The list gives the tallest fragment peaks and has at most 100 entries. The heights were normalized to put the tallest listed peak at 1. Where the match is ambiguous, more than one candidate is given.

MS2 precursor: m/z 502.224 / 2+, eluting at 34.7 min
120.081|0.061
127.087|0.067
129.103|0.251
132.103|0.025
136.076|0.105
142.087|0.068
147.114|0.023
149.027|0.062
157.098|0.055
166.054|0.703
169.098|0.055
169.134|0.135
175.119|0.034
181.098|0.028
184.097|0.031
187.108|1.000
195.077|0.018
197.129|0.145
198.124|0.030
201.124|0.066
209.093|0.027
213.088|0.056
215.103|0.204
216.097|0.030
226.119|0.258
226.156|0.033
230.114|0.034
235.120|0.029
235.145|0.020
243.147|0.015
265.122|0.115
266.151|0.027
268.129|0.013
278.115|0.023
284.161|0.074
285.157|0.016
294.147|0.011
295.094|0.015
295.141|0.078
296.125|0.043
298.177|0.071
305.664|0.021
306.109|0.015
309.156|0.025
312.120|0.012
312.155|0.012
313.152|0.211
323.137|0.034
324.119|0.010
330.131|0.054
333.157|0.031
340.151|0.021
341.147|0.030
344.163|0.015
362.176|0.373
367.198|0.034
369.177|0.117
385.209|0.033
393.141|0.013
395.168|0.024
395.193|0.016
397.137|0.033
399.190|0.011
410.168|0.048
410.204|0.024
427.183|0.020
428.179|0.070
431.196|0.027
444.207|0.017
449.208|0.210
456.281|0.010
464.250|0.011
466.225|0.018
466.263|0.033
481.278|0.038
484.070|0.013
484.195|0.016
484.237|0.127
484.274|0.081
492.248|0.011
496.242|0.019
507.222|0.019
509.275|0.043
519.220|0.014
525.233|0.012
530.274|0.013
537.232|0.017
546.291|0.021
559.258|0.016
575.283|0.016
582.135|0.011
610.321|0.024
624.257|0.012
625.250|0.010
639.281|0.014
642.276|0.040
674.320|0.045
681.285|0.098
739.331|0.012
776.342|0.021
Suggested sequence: DVDPQSPVM(ox) (prob. 0.99)
Mods: oxidation on M9
Formula: C41H66N10O17S
Calculated monoisotopic mass: 1002.4328 Da
Matched intensity: 66%
Cleavages seen: 7 of 8
Precursor neutral mass: 1002.433 Da
Stretches of unproven order: D1-V2
Interpreted peaks: 187.108 a(2) | 166.054 y(1) | 362.176 y(3) | 226.119 int PQ | 313.152 int PQS | 449.208 y(4) | 215.103 b(2) | 197.129 int PV | 169.134 int PV-CO | 265.122 y(2) | 295.141 int PQS-H2O | 284.161 int SPV | 298.177 y(3)-CH4SO | 428.179 int DPQS | 201.124 y(2)-CH4SO | 213.088 int DP | 330.131 b(3) | 674.320 y(6) | 509.275 int PQSPV | 642.276 b(6) | 385.209 y(4)-CH4SO | 341.147 int DPQ | 216.097 int QS | 198.124 int PQ-CO | 266.151 int SPV-H2O | 431.196 y(4)-H2O | 410.204 int PQSP | 610.321 y(6)-CH4SO | 427.183 b(4) | 537.232 b(5)-H2O | 559.258 y(5)-H2O | 344.163 y(3)-H2O | 739.331 b(7) | 312.120 b(3)-H2O | 312.155 int VDP | 399.190 a(4) | 625.250 b(6)-NH3

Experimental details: The sample was obtained from Homo sapiens. Sample conditions: material: lung tumor tissue; clinical group: non-small cell lung carcinoma; extract: MHC class I immunoprecipitation (W6/32), eluted peptides. Peptides analyzed as is, no protease digest. Which instrument? orbitrap.